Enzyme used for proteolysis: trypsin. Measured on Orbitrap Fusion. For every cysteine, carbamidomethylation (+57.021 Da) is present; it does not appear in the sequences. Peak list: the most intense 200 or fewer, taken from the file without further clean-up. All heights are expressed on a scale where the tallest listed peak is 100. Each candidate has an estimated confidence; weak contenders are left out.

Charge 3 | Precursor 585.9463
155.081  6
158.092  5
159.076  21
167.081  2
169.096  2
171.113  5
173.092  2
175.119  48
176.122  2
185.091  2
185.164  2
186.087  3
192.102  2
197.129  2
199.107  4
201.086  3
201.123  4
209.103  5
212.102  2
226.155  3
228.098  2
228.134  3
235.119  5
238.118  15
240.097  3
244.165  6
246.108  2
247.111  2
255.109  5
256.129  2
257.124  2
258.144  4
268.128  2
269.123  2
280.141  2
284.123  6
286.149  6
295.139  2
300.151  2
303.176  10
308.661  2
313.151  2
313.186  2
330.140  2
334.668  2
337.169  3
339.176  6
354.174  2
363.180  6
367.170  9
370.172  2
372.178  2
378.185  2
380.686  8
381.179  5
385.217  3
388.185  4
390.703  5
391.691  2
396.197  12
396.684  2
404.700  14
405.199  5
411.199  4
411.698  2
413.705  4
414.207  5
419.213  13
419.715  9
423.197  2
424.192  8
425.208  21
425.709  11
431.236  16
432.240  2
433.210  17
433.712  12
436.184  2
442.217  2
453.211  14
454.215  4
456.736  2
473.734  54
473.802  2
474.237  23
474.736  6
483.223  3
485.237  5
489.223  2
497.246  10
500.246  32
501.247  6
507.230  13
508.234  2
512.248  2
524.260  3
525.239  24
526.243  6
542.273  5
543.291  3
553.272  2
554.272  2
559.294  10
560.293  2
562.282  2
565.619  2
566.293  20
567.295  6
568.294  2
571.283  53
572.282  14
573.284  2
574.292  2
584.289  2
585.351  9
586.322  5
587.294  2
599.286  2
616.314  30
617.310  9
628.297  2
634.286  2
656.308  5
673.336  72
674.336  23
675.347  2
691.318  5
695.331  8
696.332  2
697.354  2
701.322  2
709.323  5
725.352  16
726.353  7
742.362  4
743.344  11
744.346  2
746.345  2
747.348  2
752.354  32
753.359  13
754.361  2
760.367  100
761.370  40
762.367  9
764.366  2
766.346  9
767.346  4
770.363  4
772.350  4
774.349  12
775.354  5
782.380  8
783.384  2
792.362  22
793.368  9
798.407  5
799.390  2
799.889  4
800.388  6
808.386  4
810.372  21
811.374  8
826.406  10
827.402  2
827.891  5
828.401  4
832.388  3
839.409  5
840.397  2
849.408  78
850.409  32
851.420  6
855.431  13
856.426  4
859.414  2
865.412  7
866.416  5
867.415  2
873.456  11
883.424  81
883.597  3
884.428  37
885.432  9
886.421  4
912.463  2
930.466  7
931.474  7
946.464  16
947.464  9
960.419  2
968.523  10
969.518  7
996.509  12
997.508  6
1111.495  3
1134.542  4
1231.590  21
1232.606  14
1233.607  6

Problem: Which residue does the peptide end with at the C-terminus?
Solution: It is arginine (R).

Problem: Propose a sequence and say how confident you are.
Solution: {"TGSAAHPSTPPGEIYDR": "99%"}

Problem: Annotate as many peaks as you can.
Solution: 175.12 -> y1, 453.21 -> y3, 566.29 -> y4, 695.33 -> y5, 752.35 -> y6, 849.41 -> y7, 425.21 -> y7 2+, 946.46 -> y8, 473.73 -> y8 2+, 524.26 -> y9 2+, 1134.54 -> y10, 1231.59 -> y11, 799.39 -> y15 2+, 827.89 -> y16 2+, 159.08 -> b2, 246.11 -> b3, 388.19 -> b5, 525.24 -> b6, 709.32 -> b8, 810.37 -> b9, 158.09 -> y1-NH3, 436.18 -> y3-NH3, 832.39 -> y7-NH3, 228.10 -> b3-H2O, 370.17 -> b5-H2O, 507.23 -> b6-H2O, 691.32 -> b8-H2O, 792.36 -> b9-H2O, 396.68 -> b9-H2O 2+, 497.25 -> a6, 782.38 -> a9, 280.14 -> internal AAH, 284.12 -> internal PGE, 367.17 -> internal SAAH, 381.18 -> internal PPGE, 423.20 -> internal HPST, 176.12 -> y1 isotope, 425.71 -> y7 2+ isotope, 454.22 -> y3 isotope, 474.24 -> y8 2+ isotope, 474.74 -> y8 2+ 2nd isotope, 508.23 -> b6-H2O isotope, 526.24 -> b6 isotope, 567.30 -> y4 isotope, 568.29 -> y4 2nd isotope, 696.33 -> y5 isotope, 753.36 -> y6 isotope, 754.36 -> y6 2nd isotope, 783.38 -> a9 isotope, 793.37 -> b9-H2O isotope, 799.89 -> y15 2+ isotope, 800.39 -> y15 2+ 2nd isotope, 811.37 -> b9 isotope, 850.41 -> y7 isotope, 947.46 -> y8 isotope

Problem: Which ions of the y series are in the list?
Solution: y1, y3, y4, y5, y6, y7, y8, y9, y10, y11, y15 and y16.